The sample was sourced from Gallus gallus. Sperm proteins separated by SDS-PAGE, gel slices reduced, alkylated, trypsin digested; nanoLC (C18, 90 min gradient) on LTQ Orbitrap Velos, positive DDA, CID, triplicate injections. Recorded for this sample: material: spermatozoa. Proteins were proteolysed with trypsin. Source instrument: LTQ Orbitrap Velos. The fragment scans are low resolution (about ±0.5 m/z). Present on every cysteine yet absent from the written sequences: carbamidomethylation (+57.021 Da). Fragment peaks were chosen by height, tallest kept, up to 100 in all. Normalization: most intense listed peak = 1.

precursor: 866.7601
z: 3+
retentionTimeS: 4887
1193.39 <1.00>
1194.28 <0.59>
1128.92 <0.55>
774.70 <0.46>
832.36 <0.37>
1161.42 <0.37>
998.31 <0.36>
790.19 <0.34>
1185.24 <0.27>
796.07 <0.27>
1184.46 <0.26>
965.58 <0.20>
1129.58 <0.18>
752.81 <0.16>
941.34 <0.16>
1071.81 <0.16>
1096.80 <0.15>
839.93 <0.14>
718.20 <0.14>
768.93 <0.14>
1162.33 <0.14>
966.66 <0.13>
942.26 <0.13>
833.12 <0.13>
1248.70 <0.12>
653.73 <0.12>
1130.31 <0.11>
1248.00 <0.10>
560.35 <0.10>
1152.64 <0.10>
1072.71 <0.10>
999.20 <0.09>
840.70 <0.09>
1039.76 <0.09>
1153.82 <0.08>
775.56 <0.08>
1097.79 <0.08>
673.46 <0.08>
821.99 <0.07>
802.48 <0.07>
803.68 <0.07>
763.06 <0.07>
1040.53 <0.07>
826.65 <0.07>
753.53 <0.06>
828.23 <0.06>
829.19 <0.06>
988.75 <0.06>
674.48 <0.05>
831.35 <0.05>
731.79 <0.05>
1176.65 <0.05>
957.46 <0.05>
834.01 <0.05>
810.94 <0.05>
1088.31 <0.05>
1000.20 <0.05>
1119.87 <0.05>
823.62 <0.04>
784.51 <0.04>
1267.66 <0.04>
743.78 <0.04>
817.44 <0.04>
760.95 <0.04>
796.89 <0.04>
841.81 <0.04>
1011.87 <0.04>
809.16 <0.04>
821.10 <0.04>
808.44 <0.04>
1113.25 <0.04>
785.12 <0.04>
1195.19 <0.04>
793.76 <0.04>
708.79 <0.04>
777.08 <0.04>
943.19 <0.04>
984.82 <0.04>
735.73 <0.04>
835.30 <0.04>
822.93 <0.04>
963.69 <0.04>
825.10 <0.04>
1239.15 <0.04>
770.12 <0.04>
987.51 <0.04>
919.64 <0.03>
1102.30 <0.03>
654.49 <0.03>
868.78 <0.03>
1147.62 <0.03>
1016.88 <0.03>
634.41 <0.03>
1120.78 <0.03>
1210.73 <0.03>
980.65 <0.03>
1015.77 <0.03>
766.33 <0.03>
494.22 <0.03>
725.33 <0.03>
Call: NVENM(ox)NFADIERAIYELGEKAR (99%)
Modified residues: oxidation on M5
Molecular formula: C111H176N32O38S
Error: +1.6 ppm
Explained intensity: 39%
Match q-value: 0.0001
Observed mass: 2597.258 Da
Labelled peaks: 560.35 y5, 653.73 y11++, 673.46 y6, 718.20 b6 or y12++, 774.70 y13++, 796.07 y20+++, 802.48 y7, 832.36 y14++, 941.34 y16++, 965.58 y8, 966.66 y8 iso1, 998.31 y17++, 1039.76 b18-H2O++, 1071.81 y18++, 1128.92 y19++, 1193.39 y20++